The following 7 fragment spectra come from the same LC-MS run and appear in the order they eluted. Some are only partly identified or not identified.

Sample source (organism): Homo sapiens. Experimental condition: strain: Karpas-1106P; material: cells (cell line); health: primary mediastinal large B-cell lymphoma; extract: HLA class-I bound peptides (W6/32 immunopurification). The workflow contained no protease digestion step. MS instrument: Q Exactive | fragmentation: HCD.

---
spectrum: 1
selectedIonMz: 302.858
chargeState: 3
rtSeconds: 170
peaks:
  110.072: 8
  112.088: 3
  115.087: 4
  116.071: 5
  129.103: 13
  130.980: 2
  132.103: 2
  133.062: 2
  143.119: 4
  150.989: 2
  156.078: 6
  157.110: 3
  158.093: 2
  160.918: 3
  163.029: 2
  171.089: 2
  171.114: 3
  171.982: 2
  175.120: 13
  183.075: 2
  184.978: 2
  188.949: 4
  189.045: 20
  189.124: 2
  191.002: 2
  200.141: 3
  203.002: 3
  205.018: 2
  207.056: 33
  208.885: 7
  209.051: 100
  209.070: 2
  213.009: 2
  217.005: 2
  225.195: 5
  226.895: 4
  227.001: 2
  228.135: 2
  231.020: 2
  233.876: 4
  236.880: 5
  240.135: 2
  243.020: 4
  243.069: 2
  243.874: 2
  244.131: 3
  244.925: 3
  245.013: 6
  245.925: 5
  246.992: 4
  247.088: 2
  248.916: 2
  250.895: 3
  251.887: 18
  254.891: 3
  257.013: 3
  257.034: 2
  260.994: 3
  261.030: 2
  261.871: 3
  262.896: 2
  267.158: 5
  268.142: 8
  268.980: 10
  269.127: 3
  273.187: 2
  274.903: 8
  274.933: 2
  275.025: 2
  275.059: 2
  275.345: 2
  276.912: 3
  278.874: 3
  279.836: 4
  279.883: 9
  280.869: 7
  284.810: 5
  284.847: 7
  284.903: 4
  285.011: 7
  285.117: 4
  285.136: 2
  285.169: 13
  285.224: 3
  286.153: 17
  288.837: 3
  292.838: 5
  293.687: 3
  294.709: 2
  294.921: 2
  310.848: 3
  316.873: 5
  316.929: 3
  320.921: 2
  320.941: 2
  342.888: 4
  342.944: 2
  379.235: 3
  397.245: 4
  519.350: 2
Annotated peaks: none
Putative peptide: unassigned

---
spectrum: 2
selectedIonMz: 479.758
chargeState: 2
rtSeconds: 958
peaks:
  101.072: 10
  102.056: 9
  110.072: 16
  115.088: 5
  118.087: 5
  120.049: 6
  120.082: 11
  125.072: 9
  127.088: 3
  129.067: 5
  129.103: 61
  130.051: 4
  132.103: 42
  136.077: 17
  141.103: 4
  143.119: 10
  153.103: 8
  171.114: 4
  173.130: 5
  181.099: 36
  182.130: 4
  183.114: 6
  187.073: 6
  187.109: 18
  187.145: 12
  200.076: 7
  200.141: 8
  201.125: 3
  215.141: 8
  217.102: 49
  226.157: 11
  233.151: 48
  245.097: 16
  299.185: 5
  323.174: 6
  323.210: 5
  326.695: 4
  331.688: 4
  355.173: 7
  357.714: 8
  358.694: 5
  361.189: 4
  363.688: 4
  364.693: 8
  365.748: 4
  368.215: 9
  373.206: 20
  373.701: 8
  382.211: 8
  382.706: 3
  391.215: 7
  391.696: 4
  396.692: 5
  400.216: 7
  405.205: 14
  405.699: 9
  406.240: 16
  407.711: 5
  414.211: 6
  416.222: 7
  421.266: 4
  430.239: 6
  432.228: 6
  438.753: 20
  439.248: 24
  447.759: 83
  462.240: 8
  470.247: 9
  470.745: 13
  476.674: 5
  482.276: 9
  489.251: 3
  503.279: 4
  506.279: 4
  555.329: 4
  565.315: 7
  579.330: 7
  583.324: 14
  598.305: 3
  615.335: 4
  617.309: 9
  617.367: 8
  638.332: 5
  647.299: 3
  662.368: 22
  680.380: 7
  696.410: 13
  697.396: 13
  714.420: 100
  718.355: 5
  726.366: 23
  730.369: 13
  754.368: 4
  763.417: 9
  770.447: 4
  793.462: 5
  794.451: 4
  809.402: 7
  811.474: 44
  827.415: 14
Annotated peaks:
132.103: y1
233.151: y2
617.367: y6
714.420: y7
357.714: y7²⁺
811.474: y8
406.240: y8²⁺
245.097: b2
470.247: b4
598.305: b6
726.366: b7
363.688: b7²⁺
827.415: b8
414.211: b8²⁺
215.141: y2-H2O
696.410: y7-H2O
697.396: y7-NH3
793.462: y8-H2O
794.451: y8-NH3
181.099: b2-CH4SO
662.368: b7-CH4SO
355.173: b7-NH3²⁺
763.417: b8-CH4SO
809.402: b8-H2O
405.205: b8-H2O²⁺
405.699: b8-NH3²⁺
120.049: a1
217.102: a2
447.759: precursor-CH4SO²⁺
129.067: internal AG
200.141: internal KA
226.157: internal PK
323.210: internal PPK
482.276: internal PKAGQ
579.330: internal PPKAGQ
583.324: internal PKAGQT
101.072: Imm-Q
Putative peptide: M[Oxidation]PPKAGQTI, probability 98%

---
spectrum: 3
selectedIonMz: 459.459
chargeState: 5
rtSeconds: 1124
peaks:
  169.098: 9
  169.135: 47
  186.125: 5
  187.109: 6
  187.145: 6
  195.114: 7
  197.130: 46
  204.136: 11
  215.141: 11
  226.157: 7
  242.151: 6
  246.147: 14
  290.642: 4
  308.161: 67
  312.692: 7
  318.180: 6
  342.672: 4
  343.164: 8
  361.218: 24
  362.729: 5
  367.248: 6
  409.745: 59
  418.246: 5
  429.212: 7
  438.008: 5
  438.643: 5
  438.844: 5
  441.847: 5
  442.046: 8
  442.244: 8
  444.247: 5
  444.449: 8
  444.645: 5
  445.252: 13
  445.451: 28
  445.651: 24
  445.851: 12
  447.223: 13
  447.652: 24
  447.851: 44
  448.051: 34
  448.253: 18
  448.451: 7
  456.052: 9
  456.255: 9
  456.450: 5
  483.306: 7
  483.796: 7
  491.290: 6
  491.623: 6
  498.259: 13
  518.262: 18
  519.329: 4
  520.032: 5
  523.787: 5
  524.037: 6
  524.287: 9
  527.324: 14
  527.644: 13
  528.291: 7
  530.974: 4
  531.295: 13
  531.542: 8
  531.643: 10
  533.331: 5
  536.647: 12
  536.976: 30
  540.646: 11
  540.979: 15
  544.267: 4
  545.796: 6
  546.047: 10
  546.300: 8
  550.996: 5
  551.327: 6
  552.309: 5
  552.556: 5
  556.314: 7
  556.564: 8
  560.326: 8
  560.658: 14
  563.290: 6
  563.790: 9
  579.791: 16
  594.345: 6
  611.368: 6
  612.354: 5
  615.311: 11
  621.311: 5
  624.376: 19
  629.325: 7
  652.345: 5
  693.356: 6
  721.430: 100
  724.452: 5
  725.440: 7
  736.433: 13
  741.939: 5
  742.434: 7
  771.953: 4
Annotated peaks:
204.136: y2
318.180: y3
447.223: y4
518.262: y5
615.311: y6
308.161: y6²⁺
498.259: y9²⁺
579.791: y10²⁺
629.325: y11²⁺
693.356: y12²⁺
445.252: y19⁵⁺
560.326: b14³⁺
186.125: y2-H2O
187.109: y2-NH3
429.212: y4-H2O
456.052: precursor-NH3⁵⁺
445.451: y19⁵⁺ 13C
445.651: y19⁵⁺ 13C2
445.851: y19⁵⁺ 13C3
456.255: precursor-NH3⁵⁺ 13C
560.658: b14³⁺ 13C
Putative peptide: AIQRTPKIQVYSRHPAENGK, probability 90%

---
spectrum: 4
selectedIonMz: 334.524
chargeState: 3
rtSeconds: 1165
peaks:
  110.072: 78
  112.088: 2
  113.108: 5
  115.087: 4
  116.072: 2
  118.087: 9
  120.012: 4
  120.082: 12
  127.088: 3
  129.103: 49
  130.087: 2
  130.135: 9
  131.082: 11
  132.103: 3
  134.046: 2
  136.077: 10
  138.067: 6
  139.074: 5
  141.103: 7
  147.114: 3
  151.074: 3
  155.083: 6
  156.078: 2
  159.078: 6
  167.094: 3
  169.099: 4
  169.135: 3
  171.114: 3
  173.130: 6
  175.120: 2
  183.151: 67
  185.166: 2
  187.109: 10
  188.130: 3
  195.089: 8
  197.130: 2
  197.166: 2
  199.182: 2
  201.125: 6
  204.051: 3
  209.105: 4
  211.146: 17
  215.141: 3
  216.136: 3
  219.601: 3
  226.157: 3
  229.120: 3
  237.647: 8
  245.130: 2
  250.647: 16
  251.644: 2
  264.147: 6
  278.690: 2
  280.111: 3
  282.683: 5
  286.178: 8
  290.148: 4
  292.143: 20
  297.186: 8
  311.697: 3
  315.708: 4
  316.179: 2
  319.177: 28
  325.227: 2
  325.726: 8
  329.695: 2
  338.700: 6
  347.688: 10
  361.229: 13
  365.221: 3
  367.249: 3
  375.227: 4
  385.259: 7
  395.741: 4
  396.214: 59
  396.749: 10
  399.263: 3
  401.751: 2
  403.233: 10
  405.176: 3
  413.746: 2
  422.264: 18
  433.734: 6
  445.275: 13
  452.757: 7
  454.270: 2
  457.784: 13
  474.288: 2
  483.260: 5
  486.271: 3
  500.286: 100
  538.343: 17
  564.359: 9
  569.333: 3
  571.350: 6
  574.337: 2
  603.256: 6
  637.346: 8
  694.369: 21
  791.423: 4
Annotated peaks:
134.046: y1
290.148: y2
403.233: y3
500.286: y4
250.647: y4²⁺
637.346: y5
319.177: y5²⁺
694.369: y6
347.688: y6²⁺
791.423: y7
396.214: y7²⁺
452.757: y8²⁺
211.146: b2
365.221: b4
251.644: b5²⁺
483.260: y4-NH3
183.151: a2
127.088: internal PG-CO
155.083: internal PG
167.094: internal GH-CO
195.089: internal GH
292.143: internal PGH
367.249: internal PLR
110.072: Imm-H
112.088: Imm-R-NH3
Putative peptide: PLPGHPLRD, probability 99%

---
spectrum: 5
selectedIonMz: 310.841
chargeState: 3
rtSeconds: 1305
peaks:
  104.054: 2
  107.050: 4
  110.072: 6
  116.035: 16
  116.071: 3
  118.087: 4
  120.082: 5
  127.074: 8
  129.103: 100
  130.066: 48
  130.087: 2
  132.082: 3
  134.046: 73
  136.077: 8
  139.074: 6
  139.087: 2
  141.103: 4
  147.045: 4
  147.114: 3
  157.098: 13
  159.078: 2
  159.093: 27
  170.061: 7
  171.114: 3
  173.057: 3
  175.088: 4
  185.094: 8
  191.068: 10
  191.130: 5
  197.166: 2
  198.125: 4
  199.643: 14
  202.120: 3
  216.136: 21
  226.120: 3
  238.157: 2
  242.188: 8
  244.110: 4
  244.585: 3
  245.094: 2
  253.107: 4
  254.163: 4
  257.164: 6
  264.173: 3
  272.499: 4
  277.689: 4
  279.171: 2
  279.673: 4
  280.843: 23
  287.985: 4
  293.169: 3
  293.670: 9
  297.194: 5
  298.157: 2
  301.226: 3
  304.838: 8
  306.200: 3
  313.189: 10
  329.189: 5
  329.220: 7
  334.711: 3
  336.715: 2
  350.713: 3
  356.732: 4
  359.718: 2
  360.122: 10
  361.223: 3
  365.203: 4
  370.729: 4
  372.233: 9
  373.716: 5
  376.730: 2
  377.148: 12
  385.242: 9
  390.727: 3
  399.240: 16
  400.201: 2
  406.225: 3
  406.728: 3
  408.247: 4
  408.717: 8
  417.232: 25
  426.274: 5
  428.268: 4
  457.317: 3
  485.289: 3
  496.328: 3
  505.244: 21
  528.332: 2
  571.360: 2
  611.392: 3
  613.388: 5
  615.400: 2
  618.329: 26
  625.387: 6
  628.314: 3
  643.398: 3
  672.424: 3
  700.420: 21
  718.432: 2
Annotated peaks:
134.046: y1
191.068: y2
377.148: y3
505.244: y4
618.329: y5
373.716: y6²⁺
417.232: y7²⁺
185.094: b2
313.189: b3
157.098: b3²⁺
426.274: b4
277.689: b5²⁺
370.729: b6²⁺
399.240: b7²⁺
116.035: y1-H2O
173.057: y2-H2O
365.203: y6-NH3²⁺
408.717: y7-NH3²⁺
390.727: b7-NH3²⁺
304.838: precursor-H2O³⁺
329.220: internal SKI
428.268: internal IKW
457.317: internal SKIK
485.289: internal IKWG
159.093: Imm-W
Putative peptide: PSKIKWGD, probability 98%

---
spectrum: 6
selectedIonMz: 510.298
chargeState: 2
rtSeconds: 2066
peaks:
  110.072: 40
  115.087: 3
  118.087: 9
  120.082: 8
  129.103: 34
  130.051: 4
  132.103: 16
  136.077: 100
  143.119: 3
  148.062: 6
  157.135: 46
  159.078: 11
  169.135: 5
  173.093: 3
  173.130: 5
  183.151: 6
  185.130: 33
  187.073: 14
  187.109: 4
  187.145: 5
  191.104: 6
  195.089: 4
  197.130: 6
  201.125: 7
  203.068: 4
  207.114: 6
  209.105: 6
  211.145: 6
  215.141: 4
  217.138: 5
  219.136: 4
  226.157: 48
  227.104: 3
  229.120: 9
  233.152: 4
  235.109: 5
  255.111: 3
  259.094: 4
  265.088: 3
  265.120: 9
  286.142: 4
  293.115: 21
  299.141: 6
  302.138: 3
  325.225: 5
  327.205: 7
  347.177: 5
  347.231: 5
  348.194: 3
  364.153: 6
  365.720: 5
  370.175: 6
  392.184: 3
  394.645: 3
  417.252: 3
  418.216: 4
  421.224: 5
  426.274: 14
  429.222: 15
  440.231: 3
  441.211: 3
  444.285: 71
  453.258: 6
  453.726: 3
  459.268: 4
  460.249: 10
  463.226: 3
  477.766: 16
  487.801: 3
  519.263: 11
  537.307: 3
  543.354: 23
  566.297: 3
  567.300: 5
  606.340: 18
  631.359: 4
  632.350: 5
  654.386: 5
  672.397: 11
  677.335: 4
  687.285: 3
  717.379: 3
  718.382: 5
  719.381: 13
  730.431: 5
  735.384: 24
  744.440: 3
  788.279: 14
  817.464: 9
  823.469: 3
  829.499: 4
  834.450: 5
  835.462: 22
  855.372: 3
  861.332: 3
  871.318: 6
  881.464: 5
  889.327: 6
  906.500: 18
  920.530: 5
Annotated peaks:
118.087: y1
219.136: y2
347.231: y3
444.285: y4
543.354: y5
672.397: y6
835.462: y7
906.500: y8
185.130: b2
348.194: b3
201.125: y2-H2O
426.274: y4-H2O
654.386: y6-H2O
157.135: a2
325.225: internal VPK
327.205: internal PKT
364.153: internal AYE
392.184: internal YEV
463.226: internal AYEV
136.077: Imm-Y
Putative peptide: IAYEVPKTV, probability 99%

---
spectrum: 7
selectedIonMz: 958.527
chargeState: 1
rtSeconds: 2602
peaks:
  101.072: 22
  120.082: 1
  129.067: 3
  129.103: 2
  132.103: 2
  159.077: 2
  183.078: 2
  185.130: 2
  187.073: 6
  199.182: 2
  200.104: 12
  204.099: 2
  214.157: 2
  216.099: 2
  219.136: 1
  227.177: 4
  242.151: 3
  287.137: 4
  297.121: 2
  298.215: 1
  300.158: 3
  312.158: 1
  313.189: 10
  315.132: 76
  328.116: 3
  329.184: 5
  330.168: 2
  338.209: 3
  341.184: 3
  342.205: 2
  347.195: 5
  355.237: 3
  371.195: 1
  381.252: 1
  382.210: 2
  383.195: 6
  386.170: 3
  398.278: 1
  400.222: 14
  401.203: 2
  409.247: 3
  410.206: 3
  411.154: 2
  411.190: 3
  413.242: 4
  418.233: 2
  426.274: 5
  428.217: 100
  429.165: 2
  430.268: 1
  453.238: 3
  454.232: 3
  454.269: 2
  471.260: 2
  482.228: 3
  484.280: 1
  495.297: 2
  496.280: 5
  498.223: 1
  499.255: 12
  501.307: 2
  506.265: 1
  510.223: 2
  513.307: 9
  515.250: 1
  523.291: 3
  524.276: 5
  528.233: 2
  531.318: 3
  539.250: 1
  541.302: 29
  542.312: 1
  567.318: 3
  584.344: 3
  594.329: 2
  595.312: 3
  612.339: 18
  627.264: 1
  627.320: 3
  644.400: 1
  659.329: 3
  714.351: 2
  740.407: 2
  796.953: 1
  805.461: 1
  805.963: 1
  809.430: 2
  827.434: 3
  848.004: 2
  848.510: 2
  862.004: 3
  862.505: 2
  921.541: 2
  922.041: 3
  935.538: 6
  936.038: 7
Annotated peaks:
132.103: y1
219.136: y2
347.195: y3
418.233: y4
531.318: y5
644.400: y6
187.073: b2
315.132: b3
428.217: b4
541.302: b5
612.339: b6
827.434: b8
329.184: y3-H2O
400.222: y4-H2O
401.203: y4-NH3
513.307: y5-H2O
410.206: b4-H2O
411.190: b4-NH3
523.291: b5-H2O
524.276: b5-NH3
594.329: b6-H2O
595.312: b6-NH3
159.077: a2
287.137: a3
584.344: a6
185.130: internal IA
199.182: internal LI-CO
200.104: internal AQ
214.157: internal QL-CO
216.099: internal QS
227.177: internal LI
242.151: internal QL
298.215: internal LIA
313.189: internal AQL
355.237: internal QLI
426.274: internal AQLI
101.072: Imm-Q
Putative peptide: DAQLIAQSI, probability 99%